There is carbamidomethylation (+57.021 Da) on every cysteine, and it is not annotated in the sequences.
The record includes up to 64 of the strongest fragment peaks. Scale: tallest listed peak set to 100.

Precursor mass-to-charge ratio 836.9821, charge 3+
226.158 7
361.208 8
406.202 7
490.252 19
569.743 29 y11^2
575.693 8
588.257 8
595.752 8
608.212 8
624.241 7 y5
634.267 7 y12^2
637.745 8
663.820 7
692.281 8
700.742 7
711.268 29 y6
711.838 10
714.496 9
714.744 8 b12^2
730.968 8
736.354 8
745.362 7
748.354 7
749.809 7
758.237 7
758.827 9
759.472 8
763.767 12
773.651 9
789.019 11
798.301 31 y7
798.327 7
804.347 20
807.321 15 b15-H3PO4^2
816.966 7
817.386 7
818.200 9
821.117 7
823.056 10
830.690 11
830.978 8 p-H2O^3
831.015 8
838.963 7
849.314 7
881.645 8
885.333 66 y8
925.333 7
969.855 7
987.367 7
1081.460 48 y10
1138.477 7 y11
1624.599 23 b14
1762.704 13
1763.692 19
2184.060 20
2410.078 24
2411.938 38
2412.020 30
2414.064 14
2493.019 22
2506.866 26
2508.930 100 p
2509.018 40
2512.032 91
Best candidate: DLLHS[Phospho]EGS[Phospho]ENEGPVSSSSSDCR
Confidence: very likely, 90%
Other possibilities: -
PTMs: phosphorylation on S5 and phosphorylation on S8; Calculated mass: 2507.9149 Da; Error: +3.8 ppm; Backbone bonds with an ion: 7 of 21; Protein match: Serine/threonine-protein phosphatase 4 regulatory subunit 2 (PPP4R2, Q9NY27); Protein positions: 357-378; Species: Homo sapiens; Stretches of unproven order: D1-N10, P13-V14, S18-R22

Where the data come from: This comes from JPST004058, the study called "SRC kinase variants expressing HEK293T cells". The sample material stems from Homo sapiens. Sample details: strain: HEK293T; material: cell lysate; extract: TiO2 phosphopeptide enrichment; genotype: GFP only (control). For digestion, trypsin was used.